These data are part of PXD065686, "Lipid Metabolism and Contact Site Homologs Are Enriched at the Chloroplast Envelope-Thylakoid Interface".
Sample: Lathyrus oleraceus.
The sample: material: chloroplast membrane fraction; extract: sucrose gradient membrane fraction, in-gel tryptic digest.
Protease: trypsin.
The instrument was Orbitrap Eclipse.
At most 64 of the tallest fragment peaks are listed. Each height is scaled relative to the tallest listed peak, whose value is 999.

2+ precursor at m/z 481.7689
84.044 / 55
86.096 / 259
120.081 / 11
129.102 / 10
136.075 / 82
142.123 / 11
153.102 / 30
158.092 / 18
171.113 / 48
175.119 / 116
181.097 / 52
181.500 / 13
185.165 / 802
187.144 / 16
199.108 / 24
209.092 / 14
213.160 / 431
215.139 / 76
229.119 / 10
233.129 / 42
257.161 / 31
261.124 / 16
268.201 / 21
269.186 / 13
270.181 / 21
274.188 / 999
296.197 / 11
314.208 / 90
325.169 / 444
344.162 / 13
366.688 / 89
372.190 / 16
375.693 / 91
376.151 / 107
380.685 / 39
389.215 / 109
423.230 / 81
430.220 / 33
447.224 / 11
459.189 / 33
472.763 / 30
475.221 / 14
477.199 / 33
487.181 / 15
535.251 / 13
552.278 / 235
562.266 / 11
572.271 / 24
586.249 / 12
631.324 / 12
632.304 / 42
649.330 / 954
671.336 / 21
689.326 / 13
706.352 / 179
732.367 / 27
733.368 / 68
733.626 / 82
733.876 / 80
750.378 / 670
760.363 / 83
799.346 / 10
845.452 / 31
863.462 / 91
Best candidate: VLTPYDVR
How sure: firm, 99%
Bonds covered: 7 of 7 | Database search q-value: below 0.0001 | Protein match: Protein TRIGALACTOSYLDIACYLGLYCEROL 4, chloroplastic (KIW84_046252, A0A9D5AVA2) | Position in protein: 278-285 | Taxon: Pisum sativum | Observed mass: 961.523 Da
What each peak is: 86.096 immonium L/I, 136.075 immonium Y, 158.092 y1-NH3, 171.113 internal-TP-CO, 175.119 y1, 181.097 internal-TP-H2O, 185.165 a2, 187.144 internal-LT-CO, 199.108 internal-TP, 213.160 b2, 215.139 internal-LT, 233.129 internal-PY-CO, 257.161 y2-NH3, 261.124 internal-PY, 274.188 y2, 296.197 b3-H2O, 314.208 b3, 325.169 y5²⁺, 366.688 y6-H2O²⁺, 372.190 y3-NH3, 375.693 y6²⁺, 376.151 internal-PYD, 389.215 y3, 423.230 y7-H2O²⁺, 472.763 precursor-H2O²⁺, 475.221 internal-PYDV, 477.199 internal-TPYD, 535.251 y4-NH3, 552.278 y4, 631.324 y5-H2O, 632.304 y5-NH3, 649.330 y5, 671.336 b6-H2O, 732.367 y6-H2O, 750.378 y6, 845.452 y7-H2O, 863.462 y7